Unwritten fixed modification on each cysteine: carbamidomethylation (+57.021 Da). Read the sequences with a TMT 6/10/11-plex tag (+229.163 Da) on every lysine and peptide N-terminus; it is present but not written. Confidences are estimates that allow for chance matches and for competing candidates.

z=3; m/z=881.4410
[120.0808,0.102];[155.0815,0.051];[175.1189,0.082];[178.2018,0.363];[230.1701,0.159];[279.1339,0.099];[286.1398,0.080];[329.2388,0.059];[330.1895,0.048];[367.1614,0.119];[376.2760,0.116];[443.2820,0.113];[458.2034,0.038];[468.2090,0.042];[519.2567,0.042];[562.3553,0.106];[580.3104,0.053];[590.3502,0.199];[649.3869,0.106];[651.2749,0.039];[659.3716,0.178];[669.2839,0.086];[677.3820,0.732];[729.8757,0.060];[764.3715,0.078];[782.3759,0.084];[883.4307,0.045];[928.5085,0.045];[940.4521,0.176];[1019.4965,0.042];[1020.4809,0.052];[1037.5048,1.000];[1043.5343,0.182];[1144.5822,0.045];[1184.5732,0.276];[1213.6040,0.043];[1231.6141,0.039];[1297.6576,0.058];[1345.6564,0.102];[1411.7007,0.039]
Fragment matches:
m/z 120.0808: Imm-F
m/z 155.0815: int(PG)
m/z 175.1189: y1
m/z 230.1701: whole tag
m/z 329.2388: b1
m/z 367.1614: int(PPGD)
m/z 443.2820: b2
m/z 458.2034: int(PGTW(ox))
m/z 468.2090: int(PPGDT)
m/z 519.2567: y8 2+
m/z 562.3553: a3
m/z 580.3104: y4
m/z 590.3502: b3
m/z 649.3869: a4
m/z 659.3716: b4-H2O
m/z 677.3820: b4
m/z 764.3715: y5-H2O
m/z 782.3759: y5
m/z 883.4307: y6
m/z 928.5085: b7
m/z 940.4521: y7
m/z 1019.4965: y8-H2O
m/z 1020.4809: y8-NH3
m/z 1037.5048: y8
m/z 1043.5343: b8
m/z 1144.5822: b9
m/z 1184.5732: y9
m/z 1213.6040: b10-H2O
m/z 1231.6141: b10
m/z 1297.6576: y10
m/z 1345.6564: b11
m/z 1411.7007: y11
Putative peptide: VNFSPPGDTSNLFPGTW(ox)YLER (prob. 0.90)
Mods: oxidation on W17; Formula: C119[13C]4H177N28[15N]O36; Precursor mass error: -0.1 ppm; Explained intensity: 83%; Bond coverage: 16 of 20; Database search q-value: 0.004; Neutral mass: 2641.301 Da

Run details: The specimen is from Mus musculus. Conditions of this sample: run type: fraction series; material: liver; genotype: Hlcs floxed; time: 24 h fasted; tmt mix: eGFP-injected control and iCre-injected Hlcs liver knockout; fraction: 10. The digestion used trypsin. Peptides were fragmented with HCD and the spectra were recorded on Orbitrap Fusion Lumos.